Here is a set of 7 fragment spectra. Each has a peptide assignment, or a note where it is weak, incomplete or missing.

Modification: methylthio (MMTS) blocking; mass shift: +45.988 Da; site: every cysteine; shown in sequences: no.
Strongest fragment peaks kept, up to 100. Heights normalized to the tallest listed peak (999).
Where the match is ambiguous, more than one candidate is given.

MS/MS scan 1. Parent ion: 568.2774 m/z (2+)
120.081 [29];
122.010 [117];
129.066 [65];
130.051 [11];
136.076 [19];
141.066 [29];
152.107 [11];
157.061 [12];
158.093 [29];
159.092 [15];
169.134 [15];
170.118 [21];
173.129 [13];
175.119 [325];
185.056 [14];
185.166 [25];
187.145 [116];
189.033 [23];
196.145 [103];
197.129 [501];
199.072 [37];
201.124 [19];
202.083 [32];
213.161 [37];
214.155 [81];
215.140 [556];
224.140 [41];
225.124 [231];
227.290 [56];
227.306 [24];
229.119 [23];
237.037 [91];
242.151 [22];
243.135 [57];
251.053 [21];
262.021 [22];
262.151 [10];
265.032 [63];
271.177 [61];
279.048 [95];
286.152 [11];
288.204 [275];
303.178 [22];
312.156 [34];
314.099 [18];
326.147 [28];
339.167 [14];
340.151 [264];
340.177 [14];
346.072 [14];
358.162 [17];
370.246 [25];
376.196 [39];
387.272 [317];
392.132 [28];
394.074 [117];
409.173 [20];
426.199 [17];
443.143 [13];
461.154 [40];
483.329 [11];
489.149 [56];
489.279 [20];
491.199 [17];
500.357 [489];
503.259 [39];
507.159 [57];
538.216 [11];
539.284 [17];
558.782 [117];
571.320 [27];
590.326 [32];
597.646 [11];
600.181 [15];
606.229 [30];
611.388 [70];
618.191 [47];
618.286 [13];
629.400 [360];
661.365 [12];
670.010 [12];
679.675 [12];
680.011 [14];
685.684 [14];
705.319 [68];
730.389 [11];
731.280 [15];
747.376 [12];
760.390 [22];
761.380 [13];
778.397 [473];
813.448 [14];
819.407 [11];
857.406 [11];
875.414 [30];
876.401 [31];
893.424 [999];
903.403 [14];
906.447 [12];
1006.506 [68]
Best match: Q[+0.9840]LDCELVIR
Assignment confidence: 0.50
Other candidates: Q[+0.9840]LDCEIVIR (prob. 0.50)
These differ only by I and L, which have the same mass.
Fragment annotation (first sequence): {"893.42": "y7", "215.14": "a2", "500.36": "y4", "778.40": "y6", "629.40": "y5", "175.12": "y1", "387.27": "y3", "288.20": "y2", "340.15": "b3-H2O", "225.12": "b2-H2O", "394.07": "int DCE", "279.05": "int CE", "237.04": "int DC-CO", "611.39": "y5-H2O", "1006.51": "y8", "265.03": "int DC", "271.18": "y2-NH3", "243.14": "b2", "507.16": "b4", "489.15": "b4-H2O", "618.19": "b5-H2O", "213.16": "int LV", "876.40": "y7-NH3", "875.41": "y7-H2O", "158.09": "y1-NH3", "392.13": "int CEL", "370.25": "y3-NH3", "185.17": "int LV-CO", "229.12": "int LD", "760.39": "y6-H2O", "251.05": "int CE-CO", "201.12": "int LD-CO", "491.20": "int CELV", "358.16": "b3", "731.28": "b6-H2O", "483.33": "y4-NH3"}

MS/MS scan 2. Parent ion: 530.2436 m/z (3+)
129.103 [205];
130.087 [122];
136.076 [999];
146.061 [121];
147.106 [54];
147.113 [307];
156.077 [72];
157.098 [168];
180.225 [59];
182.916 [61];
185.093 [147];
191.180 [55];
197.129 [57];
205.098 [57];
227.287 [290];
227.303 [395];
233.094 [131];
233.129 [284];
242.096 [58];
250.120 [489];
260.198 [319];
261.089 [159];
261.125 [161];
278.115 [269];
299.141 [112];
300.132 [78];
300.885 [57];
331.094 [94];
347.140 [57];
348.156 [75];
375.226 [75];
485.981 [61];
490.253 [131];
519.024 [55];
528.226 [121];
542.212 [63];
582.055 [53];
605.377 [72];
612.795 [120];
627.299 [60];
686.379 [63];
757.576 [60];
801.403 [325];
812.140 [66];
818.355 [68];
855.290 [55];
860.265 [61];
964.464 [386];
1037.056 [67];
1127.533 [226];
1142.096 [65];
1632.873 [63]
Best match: NYSPYYN[-17.0265]TIDDLK
Assignment confidence: 0.75
Fragment annotation: {"136.08": "imm Y", "250.12": "a2", "964.46": "y8", "801.40": "y7", "260.20": "y2", "147.11": "y1", "233.13": "int PY-CO", "278.12": "b2", "1127.53": "y9", "129.10": "y1-H2O", "157.10": "int SP-CO", "261.13": "int PY", "261.09": "b2-NH3", "185.09": "int SP", "490.25": "y4", "130.09": "y1-NH3", "612.80": "y10^2+", "348.16": "int YSP", "375.23": "y3", "686.38": "y6-H2O", "347.14": "b3-H2O"}

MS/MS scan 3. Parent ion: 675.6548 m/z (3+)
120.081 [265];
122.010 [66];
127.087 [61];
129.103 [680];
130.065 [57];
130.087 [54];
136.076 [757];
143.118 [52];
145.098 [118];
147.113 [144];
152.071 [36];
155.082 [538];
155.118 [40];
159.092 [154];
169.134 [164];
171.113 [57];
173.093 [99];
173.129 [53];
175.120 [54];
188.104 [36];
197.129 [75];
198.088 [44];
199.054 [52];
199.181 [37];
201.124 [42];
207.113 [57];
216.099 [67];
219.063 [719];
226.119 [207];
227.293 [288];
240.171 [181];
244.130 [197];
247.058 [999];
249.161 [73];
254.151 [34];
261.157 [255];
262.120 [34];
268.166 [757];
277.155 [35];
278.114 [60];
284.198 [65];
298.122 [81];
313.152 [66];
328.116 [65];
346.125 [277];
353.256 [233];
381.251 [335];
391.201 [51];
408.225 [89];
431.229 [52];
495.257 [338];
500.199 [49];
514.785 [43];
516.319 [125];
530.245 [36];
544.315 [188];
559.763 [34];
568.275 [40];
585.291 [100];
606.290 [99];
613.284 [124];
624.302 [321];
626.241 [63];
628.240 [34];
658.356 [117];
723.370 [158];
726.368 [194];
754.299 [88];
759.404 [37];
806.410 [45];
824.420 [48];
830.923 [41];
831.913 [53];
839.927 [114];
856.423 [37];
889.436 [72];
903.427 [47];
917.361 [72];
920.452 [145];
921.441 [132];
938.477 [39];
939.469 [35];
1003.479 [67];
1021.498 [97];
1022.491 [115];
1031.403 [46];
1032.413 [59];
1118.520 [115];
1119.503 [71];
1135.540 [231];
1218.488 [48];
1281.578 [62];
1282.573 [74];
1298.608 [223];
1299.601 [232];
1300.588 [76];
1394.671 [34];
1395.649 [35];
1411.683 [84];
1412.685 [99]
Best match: CPVPGILYNTN[-17.0265]TVESFNK
Assignment confidence: 0.75
Fragment annotation: {"247.06": "b2", "136.08": "imm Y", "268.17": "int PGI", "219.06": "a2", "129.10": "y1-H2O", "155.08": "int PG", "495.26": "y4", "381.25": "int PGIL", "624.30": "y5", "346.13": "b3", "120.08": "imm F", "261.16": "y2", "1299.60": "y11", "244.13": "y2-NH3", "726.37": "b7", "544.32": "int PGILY", "169.13": "int PV-CO", "723.37": "y6", "147.11": "y1", "921.44": "y8", "613.28": "b6", "658.36": "int PGILYN", "1022.49": "y9", "1118.52": "y10-H2O", "585.29": "a6", "606.29": "y5-H2O", "1412.69": "y12", "408.23": "y3", "197.13": "int PV", "1282.57": "y11-NH3", "249.16": "int LY-CO", "889.44": "b8", "1119.50": "y10-NH3", "1003.48": "b9", "216.10": "int NT", "122.01": "a1", "328.12": "b3-H2O", "284.20": "int GIL", "1281.58": "y11-H2O", "127.09": "int PG-CO", "278.11": "int YN", "171.11": "int GI", "130.09": "y1-NH3", "173.13": "int TV-CO", "831.91": "y15-NH3^2+", "143.12": "int GI-CO", "391.20": "y3-NH3", "500.20": "b5", "824.42": "y7", "903.43": "y8-H2O", "806.41": "y7-H2O", "198.09": "int NT-H2O", "201.12": "int TV", "938.48": "y17^2+", "188.10": "int NT-CO", "1395.65": "y12-NH3", "277.16": "int LY", "1394.67": "y12-H2O", "559.76": "y10-H2O^2+", "262.12": "int FN", "254.15": "int VPG"}

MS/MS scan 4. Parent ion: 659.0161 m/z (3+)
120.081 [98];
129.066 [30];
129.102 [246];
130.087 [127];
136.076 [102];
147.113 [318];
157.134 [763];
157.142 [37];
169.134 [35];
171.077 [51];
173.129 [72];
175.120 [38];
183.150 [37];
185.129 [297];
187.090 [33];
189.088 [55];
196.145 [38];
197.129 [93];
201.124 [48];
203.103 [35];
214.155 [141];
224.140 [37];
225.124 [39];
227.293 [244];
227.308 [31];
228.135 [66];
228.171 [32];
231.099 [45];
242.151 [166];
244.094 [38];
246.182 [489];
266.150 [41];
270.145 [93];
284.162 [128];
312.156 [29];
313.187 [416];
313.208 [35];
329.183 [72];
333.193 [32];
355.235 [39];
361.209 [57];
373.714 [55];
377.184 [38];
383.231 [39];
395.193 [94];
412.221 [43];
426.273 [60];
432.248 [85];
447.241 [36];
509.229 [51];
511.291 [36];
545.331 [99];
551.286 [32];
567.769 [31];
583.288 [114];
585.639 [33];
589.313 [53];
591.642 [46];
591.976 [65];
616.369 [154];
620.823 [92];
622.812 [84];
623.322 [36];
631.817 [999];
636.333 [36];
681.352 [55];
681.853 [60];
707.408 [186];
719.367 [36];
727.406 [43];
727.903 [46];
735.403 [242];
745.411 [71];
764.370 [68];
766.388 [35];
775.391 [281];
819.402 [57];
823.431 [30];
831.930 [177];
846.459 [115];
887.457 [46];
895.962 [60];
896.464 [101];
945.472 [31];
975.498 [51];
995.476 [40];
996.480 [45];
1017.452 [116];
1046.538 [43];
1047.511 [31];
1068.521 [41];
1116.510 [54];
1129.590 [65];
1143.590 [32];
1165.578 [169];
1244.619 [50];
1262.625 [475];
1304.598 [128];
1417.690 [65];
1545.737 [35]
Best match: AIQLSTVPPAETEAIADVK, carrying a sodium ion in place of a proton (+21.982 Da) at an undetermined site
Assignment confidence: 0.90
Fragment annotation: {"631.82": "y12^2+", "157.13": "a2", "246.18": "y2", "1262.63": "y12", "313.19": "b3", "147.11": "y1", "185.13": "b2", "775.39": "y15^2+", "129.10": "y1-H2O", "831.93": "y16^2+", "1165.58": "y11", "242.15": "int IQ", "616.37": "y6", "214.16": "int IQ-CO", "130.09": "y1-NH3", "846.46": "y8", "583.29": "y11^2+", "896.46": "y17^2+ isotope", "545.33": "y5", "197.13": "int VP", "432.25": "y4", "622.81": "y12-H2O^2+", "329.18": "int QLS", "173.13": "int LS-CO", "745.41": "y7", "1129.59": "b11", "895.96": "y17^2+", "426.27": "b4", "681.85": "y13^2+ isotope", "361.21": "y3", "189.09": "int ST", "681.35": "y13^2+", "171.08": "int ST-H2O", "1244.62": "y12-H2O", "201.12": "int LS", "887.46": "y17-NH3^2+", "231.10": "int TE", "727.41": "y7-H2O", "266.15": "int PPA", "1068.52": "y10", "355.24": "int IQL", "203.10": "int TE-CO", "169.13": "int VP-CO", "766.39": "y15-H2O^2+", "228.17": "y2-H2O"}

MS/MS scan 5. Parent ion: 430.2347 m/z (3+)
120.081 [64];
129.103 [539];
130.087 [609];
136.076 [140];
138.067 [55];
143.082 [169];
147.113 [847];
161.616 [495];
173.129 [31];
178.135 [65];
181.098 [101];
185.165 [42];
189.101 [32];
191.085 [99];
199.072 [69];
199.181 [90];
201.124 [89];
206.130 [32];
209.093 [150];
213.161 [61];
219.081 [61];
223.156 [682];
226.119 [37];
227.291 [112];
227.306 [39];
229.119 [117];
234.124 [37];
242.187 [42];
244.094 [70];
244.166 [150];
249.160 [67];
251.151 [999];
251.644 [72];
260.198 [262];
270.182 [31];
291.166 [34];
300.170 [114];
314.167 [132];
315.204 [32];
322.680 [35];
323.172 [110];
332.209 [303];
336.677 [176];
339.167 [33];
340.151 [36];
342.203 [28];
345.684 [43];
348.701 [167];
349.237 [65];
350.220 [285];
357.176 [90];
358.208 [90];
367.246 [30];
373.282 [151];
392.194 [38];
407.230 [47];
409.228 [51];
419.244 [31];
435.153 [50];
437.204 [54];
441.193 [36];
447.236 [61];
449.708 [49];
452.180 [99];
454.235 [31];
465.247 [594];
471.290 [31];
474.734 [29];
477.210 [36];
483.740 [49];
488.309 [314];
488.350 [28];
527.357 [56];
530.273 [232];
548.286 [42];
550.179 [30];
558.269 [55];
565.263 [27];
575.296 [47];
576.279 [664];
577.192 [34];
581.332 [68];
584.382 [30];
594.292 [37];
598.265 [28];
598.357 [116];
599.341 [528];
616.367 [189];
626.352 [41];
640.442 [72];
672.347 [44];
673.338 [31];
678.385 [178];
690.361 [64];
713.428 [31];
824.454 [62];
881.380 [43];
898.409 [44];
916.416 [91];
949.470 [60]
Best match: HLVDEPQ[-17.0265]NLIK
Assignment confidence: 0.40
Other candidates: HLVDEPQN[-17.0265]LIK (prob. 0.35)
Localization is not certain.
Fragment annotation (first sequence): {"251.15": "b2", "147.11": "y1", "223.16": "a2", "576.28": "b5-H2O", "130.09": "y1-NH3", "465.25": "b4", "129.10": "y1-H2O", "332.21": "b3-H2O", "350.22": "b3", "260.20": "y2", "678.39": "y6-NH3", "373.28": "y3", "244.17": "y4^2+", "209.09": "int PQ[-17.0265]", "598.36": "y5", "181.10": "int PQ[-17.0265]-CO", "452.18": "int EPQ[-17.0265]N", "916.42": "b8", "581.33": "y5-NH3", "824.45": "y7", "447.24": "b4-H2O", "213.16": "int LV", "449.71": "b8-H2O^2+", "898.41": "b8-H2O", "185.17": "int LV-CO", "242.19": "y2-H2O", "594.29": "b5", "291.17": "y5-NH3^2+", "339.17": "int Q[-17.0265]NL", "673.34": "b6-H2O"}

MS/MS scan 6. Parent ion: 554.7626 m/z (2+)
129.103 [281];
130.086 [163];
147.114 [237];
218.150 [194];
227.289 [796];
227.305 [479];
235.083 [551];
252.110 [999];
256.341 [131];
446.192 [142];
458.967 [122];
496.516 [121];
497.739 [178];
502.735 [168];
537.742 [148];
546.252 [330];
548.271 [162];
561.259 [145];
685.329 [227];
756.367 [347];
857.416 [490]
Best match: NHTAHN[+0.9840]QSAK
Assignment confidence: 0.70
Other candidates: NHTAHNQ[+0.9840]SAK (prob. 0.25)
Localization is not certain.
Fragment annotation (first sequence): {"252.11": "b2", "235.08": "b2-NH3", "857.42": "y8", "756.37": "y7", "546.25": "p-NH3^2+", "129.10": "y1-H2O", "147.11": "y1", "685.33": "y6", "218.15": "y2", "497.74": "y9^2+", "130.09": "y1-NH3", "548.27": "y5", "561.26": "b5", "446.19": "b8^2+"}

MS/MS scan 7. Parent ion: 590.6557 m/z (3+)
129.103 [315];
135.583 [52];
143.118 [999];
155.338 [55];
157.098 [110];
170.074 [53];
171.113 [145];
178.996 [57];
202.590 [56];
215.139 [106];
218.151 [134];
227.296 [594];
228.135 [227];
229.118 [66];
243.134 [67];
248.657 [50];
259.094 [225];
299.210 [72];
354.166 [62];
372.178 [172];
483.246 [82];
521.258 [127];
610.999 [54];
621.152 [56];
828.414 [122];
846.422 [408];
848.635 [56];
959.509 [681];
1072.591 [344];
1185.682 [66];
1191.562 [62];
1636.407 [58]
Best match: GLGVEELILET[-18.0106]ISTDAK
Assignment confidence: 0.55
Other candidates: GLGVEELILE[-18.0106]TISTDAK (prob. 0.30)
Localization is not certain.
Fragment annotation (first sequence): {"143.12": "a2", "959.51": "y9", "846.42": "y8", "1072.59": "y10", "129.10": "y1-H2O", "228.14": "b3", "259.09": "int EE", "372.18": "int EEL", "171.11": "b2", "218.15": "y2", "521.26": "y5", "828.41": "y8-H2O", "157.10": "int GV", "215.14": "int EL-CO", "243.13": "int EL", "229.12": "int VE", "1185.68": "y11", "354.17": "int EEL-H2O"}

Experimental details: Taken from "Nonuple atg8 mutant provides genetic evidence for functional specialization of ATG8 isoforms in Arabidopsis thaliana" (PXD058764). Material from Arabidopsis thaliana was analysed. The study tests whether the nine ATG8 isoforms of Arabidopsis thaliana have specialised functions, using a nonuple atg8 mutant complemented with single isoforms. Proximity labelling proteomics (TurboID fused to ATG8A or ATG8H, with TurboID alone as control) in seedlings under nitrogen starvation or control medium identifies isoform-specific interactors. The sample: strain: Col-0; material: seedlings, 7-day-old; extract: streptavidin pull-down of biotinylated proteins, on-bead trypsin digest. enzyme=trypsin. Mass spectrometer: Orbitrap Exploris 480. Fragmentation method: HCD.